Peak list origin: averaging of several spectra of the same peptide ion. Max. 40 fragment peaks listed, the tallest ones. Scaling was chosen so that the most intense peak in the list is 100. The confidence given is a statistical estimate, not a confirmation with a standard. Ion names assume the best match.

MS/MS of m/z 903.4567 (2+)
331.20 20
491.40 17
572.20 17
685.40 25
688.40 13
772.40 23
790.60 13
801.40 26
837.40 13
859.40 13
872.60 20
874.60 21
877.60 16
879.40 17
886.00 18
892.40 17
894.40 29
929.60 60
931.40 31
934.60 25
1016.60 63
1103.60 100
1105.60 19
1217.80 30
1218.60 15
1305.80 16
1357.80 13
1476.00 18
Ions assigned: 331.20 [y3]; 801.40 [y8]; 872.60 [y9]; 929.60 [y10]; 1016.60 [y11]; 1103.60 [y12]; 790.60 [b9]; 877.60 [b10]; 934.60 [b11]; 1305.80 [b15]; 1476.00 [b17]; 572.20 [b7-H2O]; 685.40 [b8-H2O]; 772.40 [b9-H2O]; 859.40 [b10-H2O]; 894.40 [precursor-H2O^2]
Top candidate: GMSGGSLLSSGANADAVIAK (90%)
Modifications: none; Molecular formula: C74H128N22O28S; Monoisotopic mass: 1804.8989 Da; Share of listed intensity explained: 68%; Cleavages seen: 7 of 19; Residues the ladder does not order: G1-L8, N13-D15, A16-V17, I18-K20

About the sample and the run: The sample derives from Danio rerio. MS/MS fragmentation: CID. Fragment masses are of low resolution, good to about 0.5 m/z.